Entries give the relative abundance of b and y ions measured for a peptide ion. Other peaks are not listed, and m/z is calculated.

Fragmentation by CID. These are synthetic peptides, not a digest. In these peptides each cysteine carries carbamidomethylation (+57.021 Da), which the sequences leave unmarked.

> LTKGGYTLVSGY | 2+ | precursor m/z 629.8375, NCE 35
> 182.081  8 [y1]
> 215.139  3 [b2]
> 239.103  12 [y2]
> 326.135  36 [y3]
> 343.234  3 [b3]
> 400.255  2 [b4]
> 417.740  3 [b8++]
> 425.203  16 [y4]
> 457.277  5 [b5]
> 467.274  3 [b9++]
> 510.790  5 [b10++]
> 522.772  3 [y10++]
> 538.287  12 [y5]
> 539.301  12 [b11++]
> 573.295  14 [y11++]
> 620.340  46 [b6]
> 639.335  5 [y6]
> 721.388  13 [b7]
> 802.398  5 [y7]
> 834.472  33 [b8]
> 859.420  2 [y8]
> 916.441  12 [y9]
> 933.540  100 [b9]
> 1020.572  28 [b10]
> 1044.536  14 [y10]
> 1077.594  11 [b11]
> 1145.584  5 [y11]

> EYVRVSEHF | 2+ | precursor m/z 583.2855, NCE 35
> 166.086  3 [y1]
> 303.145  8 [y2]
> 324.179  1 [b5++]
> 367.695  2 [b6++]
> 387.698  3 [y6++]
> 392.182  5 [b3]
> 432.188  4 [y3]
> 437.233  4 [y7++]
> 500.746  100 [b8++]
> 519.220  31 [y4]
> 548.283  16 [b4]
> 618.288  2 [y5]
> 647.351  5 [b5]
> 734.383  6 [b6]
> 774.389  5 [y6]
> 863.426  26 [b7]
> 873.458  5 [y7]
> 1000.485  12 [b8]

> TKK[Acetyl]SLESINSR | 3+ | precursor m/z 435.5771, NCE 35
> 175.119  2 [y1]
> 200.631  8 [b3++]
> 230.150  7 [b2]
> 244.147  1 [b4++]
> 245.143  7 [y4++]
> 262.151  11 [y2]
> 288.659  19 [y5++]
> 300.689  15 [b5++]
> 353.180  4 [y6++]
> 365.211  54 [b6++]
> 376.194  100 [y3]
> 400.255  9 [b3]
> 408.727  23 [b7++]
> 409.722  2 [y7++]
> 465.269  21 [b8++]
> 487.287  5 [b4]
> 489.278  23 [y4]
> 522.290  5 [b9++]
> 538.291  9 [y9++]
> 565.806  5 [b10++]
> 576.310  71 [y5]
> 600.372  17 [b5]
> 602.338  3 [y10++]
> 705.353  14 [y6]
> 729.414  19 [b6]
> 816.446  8 [b7]

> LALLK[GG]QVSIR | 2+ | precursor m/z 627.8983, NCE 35
> 185.128  4 [b2]
> 288.203  13 [y2]
> 298.213  18 [b3]
> 375.235  63 [y3]
> 411.297  6 [b4]
> 422.754  13 [y6++]
> 440.784  2 [b7++]
> 474.303  35 [y4]
> 479.296  34 [y7++]
> 484.300  3 [b8++]
> 535.838  100 [y8++]
> 540.842  2 [b9++]
> 571.356  27 [y9++]
> 602.362  53 [y5]
> 653.434  24 [b5]
> 781.493  15 [b6]
> 844.500  55 [y6]
> 880.561  40 [b7]
> 957.584  19 [y7]
> 967.594  10 [b8]
> 1070.668  6 [y8]
> 1080.678  19 [b9]

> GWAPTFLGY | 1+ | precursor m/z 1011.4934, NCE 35
> 499.255  2 [y4]
> 513.246  2 [b5]
> 660.314  18 [b6]
> 697.356  100 [y6]
> 768.393  35 [y7]
> 773.398  67 [b7]
> 830.420  26 [b8]

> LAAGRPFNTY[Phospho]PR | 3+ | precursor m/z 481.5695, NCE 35
> 185.128  9 [b2]
> 469.288  1 [b5]
> 594.271  9 [y9++]
> 629.790  100 [y10++]
> 665.309  18 [y11++]

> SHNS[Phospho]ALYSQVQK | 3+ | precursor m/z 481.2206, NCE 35
> 147.113  12 [y1]
> 170.074  3 [b3++]
> 251.653  2 [y4++]
> 253.573  2 [b4++]
> 275.171  13 [y2]
> 289.092  7 [b5++]
> 295.169  14 [y5++]
> 339.141  2 [b3]
> 345.634  35 [b6++]
> 374.240  15 [y3]
> 376.701  96 [y6++]
> 427.166  37 [b7++]
> 433.243  31 [y7++]
> 468.761  8 [y8++]
> 470.682  12 [b8++]
> 502.298  14 [y4]
> 506.139  7 [b4]
> 534.711  19 [b9++]
> 552.260  2 [y9++]
> 577.177  51 [b5]
> 584.245  18 [b10++]
> 589.330  69 [y5]
> 609.282  39 [y10++]
> 648.274  100 [b11++]
> 677.811  3 [y11++]
> 690.261  49 [b6]
> 752.394  47 [y6]
> 853.324  12 [b7]
> 865.478  12 [y7]
> 1068.415  3 [b9]

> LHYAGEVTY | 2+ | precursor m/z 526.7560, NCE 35
> 182.081  36 [y1]
> 251.150  5 [b2]
> 283.129  63 [y2]
> 382.197  12 [y3]
> 385.695  4 [b7++]
> 414.214  4 [b3]
> 436.219  70 [b8++]
> 485.251  4 [b4]
> 542.272  2 [b5]
> 568.261  2 [y5]
> 639.298  2 [y6]
> 671.315  26 [b6]
> 770.383  100 [b7]
> 802.362  2 [y7]
> 871.431  100 [b8]

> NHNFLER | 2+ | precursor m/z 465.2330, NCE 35
> 175.119  9 [y1]
> 252.109  55 [b2]
> 304.162  5 [y2]
> 366.152  8 [b3]
> 408.212  57 [y6++]
> 417.246  9 [y3]
> 513.220  4 [b4]
> 564.314  29 [y4]
> 626.305  4 [b5]
> 678.357  100 [y5]
> 755.347  9 [b6]
> 815.416  1 [y6]

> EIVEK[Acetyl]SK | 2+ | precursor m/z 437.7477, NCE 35
> 147.113  4 [y1]
> 234.145  34 [y2]
> 243.134  9 [b2]
> 316.684  69 [y5++]
> 342.202  2 [b3]
> 404.250  57 [y3]
> 471.245  1 [b4]
> 533.293  100 [y4]
> 632.361  39 [y5]